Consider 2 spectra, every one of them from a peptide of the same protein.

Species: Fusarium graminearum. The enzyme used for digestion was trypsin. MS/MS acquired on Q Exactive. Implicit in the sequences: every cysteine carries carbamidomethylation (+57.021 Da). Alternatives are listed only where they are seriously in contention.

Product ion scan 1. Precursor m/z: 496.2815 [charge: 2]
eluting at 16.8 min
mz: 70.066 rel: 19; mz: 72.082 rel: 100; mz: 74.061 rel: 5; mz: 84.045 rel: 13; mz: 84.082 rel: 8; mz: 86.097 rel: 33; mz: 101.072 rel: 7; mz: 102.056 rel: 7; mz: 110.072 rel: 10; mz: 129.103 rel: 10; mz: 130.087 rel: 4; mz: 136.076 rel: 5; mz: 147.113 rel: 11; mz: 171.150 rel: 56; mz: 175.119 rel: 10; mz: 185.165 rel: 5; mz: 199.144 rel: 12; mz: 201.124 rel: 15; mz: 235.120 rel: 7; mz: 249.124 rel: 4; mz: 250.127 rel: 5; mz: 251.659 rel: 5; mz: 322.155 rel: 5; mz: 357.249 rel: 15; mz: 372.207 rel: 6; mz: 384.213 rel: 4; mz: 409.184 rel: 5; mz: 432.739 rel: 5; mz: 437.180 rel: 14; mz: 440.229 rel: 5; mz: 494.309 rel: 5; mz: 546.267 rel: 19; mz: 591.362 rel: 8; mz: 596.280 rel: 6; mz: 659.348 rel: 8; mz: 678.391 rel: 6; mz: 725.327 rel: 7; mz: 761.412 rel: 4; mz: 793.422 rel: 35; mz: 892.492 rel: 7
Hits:
- VVDSPHPIK: 99%
Fragment matches: 70.066 = imm(P), 72.082 = imm(V), 84.082 = imm(K-NH3), 86.097 = imm(L/I), 110.072 = imm(H), 129.103 = y1-H2O, 130.087 = y1-NH3, 147.113 = y1, 171.150 = a2, 199.144 = b2, 235.120 = int(PH), 357.249 = y3, 437.180 = int(DSPH), 494.309 = y4, 591.362 = y5, 678.391 = y6, 793.422 = y7, 892.492 = y8

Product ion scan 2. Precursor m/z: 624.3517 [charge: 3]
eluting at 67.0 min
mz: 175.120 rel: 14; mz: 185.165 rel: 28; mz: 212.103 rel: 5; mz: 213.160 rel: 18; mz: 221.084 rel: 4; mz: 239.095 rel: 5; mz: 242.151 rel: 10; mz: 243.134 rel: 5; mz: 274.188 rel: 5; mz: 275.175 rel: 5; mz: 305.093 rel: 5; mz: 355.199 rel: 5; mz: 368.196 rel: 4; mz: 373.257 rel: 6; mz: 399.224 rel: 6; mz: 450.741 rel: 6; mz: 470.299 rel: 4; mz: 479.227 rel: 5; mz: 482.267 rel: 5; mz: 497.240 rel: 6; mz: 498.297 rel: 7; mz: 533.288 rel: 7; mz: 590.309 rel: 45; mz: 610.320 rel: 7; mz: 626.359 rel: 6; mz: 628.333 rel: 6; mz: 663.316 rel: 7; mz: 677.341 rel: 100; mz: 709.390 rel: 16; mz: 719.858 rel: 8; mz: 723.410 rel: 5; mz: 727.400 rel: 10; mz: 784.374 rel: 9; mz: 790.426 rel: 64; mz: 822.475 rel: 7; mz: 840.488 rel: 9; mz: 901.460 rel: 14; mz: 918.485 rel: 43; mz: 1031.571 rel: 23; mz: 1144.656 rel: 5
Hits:
- VLEGVQTLLQLSGCVVR: 99%
Fragment matches: 175.120 = y1, 185.165 = a2, 213.160 = b2, 242.151 = int(LQ), 243.134 = int(LE), 274.188 = y2, 305.093 = int(SGC), 373.257 = y3, 399.224 = b4, 450.741 = y8-H2O^2, 470.299 = a5, 498.297 = b5, 533.288 = y4, 590.309 = y5, 677.341 = y6, 709.390 = b7-H2O, 727.400 = b7, 790.426 = y7, 822.475 = b8-H2O, 840.488 = b8, 901.460 = y8-NH3, 918.485 = y8, 1031.571 = y9, 1144.656 = y10

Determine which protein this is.
AAA+ ATPase domain-containing protein (FUG_LOCUS122170, A0A4U9FGH5, Gibberella zeae).

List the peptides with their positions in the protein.
VVDSPHPIK (251-259), VLEGVQTLLQLSGCVVR (325-341).

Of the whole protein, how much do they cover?
covered=26; length=354 residues; coverage=7%